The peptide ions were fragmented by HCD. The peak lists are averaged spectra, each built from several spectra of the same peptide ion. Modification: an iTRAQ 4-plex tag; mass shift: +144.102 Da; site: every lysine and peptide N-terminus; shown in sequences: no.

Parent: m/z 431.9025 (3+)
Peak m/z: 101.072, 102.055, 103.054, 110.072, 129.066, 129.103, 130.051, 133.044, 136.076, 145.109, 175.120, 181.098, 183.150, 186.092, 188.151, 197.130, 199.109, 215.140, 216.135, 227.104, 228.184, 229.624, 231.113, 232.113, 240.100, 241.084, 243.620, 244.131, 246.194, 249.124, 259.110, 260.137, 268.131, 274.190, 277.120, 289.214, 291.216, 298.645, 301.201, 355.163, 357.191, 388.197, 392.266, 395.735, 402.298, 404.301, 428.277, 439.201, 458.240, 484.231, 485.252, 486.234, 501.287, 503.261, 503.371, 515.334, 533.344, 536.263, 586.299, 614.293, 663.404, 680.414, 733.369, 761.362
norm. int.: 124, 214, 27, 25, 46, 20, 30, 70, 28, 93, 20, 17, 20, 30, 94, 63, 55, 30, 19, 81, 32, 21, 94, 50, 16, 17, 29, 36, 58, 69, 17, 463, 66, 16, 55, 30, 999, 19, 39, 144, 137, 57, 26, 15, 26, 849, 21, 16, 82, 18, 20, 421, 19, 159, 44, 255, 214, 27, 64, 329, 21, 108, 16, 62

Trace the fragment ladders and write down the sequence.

Given a precursor m/z of 431.9025 and a charge of 3+, the neutral mass equals 1292.686 Da.

y fragments, read from the C-terminus, starting with one water and one proton (19.018):
y1 291.216: +272.198 = K(+144.10)
y2 404.301: +113.085 = L/I
y3 533.344: +129.043 = E
y4 680.414: +147.070 = F
Whole peptide (MH+) minus the last y ion: 613.28 = unidentified residues

b ions: N-terminus first, starting mass one proton (1.007):
b1 260.137: +259.130 = D with the terminal +144.10
b2 357.191: +97.054 = P
b3 486.234: +129.043 = E
b4 614.293: +128.059 = Q
b5 761.362: +147.069 = F
Going from the last b ion to the whole peptide (MH+ minus water): 514.32 = unidentified residues

It matches DPEQFELK, which is 1292.686 Da by calculation. Note that the steps do not separate L from I.

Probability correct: 0.99
Fragment assignments:
y1	291.216
y2	404.301
y3	533.344
y4	680.414
b1	260.137
b2	357.191
b3	486.234
b4	614.293
b5	761.362
y1-NH3	274.190
y3-H2O	515.334
y5-H2O^2+	395.735
a3	458.240
a4	586.299
a5	733.369
int. PE-CO	199.109
int. PE	227.104
int. FE-CO	249.124
int. FE-H2O	259.110
int. FE	277.120
int. PEQ	355.163
immonium Q	101.072
immonium E	102.055
tag ion	145.109